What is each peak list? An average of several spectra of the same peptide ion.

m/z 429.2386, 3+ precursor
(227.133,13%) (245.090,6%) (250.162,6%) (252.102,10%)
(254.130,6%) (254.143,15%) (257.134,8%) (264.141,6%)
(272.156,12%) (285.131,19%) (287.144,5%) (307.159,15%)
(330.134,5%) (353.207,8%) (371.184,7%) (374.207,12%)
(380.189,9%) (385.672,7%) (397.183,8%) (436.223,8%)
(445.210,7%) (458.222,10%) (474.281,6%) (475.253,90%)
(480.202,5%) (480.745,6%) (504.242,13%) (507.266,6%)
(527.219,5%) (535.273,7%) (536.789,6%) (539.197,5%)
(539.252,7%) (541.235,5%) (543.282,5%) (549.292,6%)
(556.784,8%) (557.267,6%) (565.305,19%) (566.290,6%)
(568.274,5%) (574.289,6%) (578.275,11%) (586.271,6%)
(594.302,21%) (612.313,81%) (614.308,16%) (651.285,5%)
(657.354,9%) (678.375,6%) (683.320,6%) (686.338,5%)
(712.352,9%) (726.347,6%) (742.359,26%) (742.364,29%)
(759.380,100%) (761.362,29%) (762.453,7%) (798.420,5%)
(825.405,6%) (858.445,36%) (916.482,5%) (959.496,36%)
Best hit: GVGITVFHTAGAR
Estimated probability: 0.99
Competing matches: -
Modified residues: none
Matched intensity: 58%
From protein: DIMBOA UDP-glucosyltransferase BX8 (Bx8, Q8W2B7)
Protein positions: 34-46
Order taken from the database: G1-V2, A10-R13
Annotation:
m/z 374.207: y4
m/z 475.253: y5
m/z 612.313: y6
m/z 759.380: y7
m/z 380.189: y7 2+
m/z 858.445: y8
m/z 959.496: y9
m/z 536.789: y10 2+
m/z 565.305: y11 2+
m/z 458.222: y5-NH3
m/z 594.302: y6-H2O
m/z 742.364: y7-NH3
m/z 371.184: y7-H2O 2+
m/z 556.784: y11-NH3 2+
m/z 254.143: internal GIT-H2O
m/z 257.134: internal FH-CO
m/z 272.156: internal GIT
m/z 285.131: internal FH

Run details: The sample originates from Zea mays. How were the ions fragmented? By CID.